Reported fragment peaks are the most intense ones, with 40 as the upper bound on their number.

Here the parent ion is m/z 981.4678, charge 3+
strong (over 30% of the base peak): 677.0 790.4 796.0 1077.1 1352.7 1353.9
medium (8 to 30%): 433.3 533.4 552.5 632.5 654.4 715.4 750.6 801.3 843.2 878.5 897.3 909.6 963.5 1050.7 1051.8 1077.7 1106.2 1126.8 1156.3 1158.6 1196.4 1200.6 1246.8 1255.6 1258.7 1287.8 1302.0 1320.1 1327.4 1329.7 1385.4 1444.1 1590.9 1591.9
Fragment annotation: 433.3 -> b3, 552.5 -> y4, 677.0 -> y10 2+, 715.4 -> y5, 750.6 -> y11 2+, 790.4 -> b6, 796.0 -> b13 2+, 843.2 -> y13 2+, 878.5 -> y6, 1077.1 -> y17 2+, 1196.4 -> b19 2+, 1246.8 -> y20-H2O 2+, 1255.6 -> y9, 1258.7 -> b10, 1320.1 -> y21 2+, 1327.4 -> b21 2+, 1329.7 -> b11, 1352.7 -> y10, 1353.9 -> y10 iso1, 1590.9 -> b13, 1591.9 -> b13 iso1
Proposed sequence: [Carbamidomethyl]-FVEPFLPELEANFPEFTYYYVDR
Reliability: 75%
Measured neutral mass: 2941.382 Da

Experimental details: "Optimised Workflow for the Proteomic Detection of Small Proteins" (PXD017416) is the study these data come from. This one is from Bacillus subtilis subsp. subtilis str. 168. Conditions of this sample: strain: 168 trp+; material: cells; extract: trypsin digest; method: LTQ Orbitrap Elite, CID. For digestion, trypsin was used. Which fragmentation method? CID. Low-resolution MS/MS; allow 0.5 m/z on fragment masses.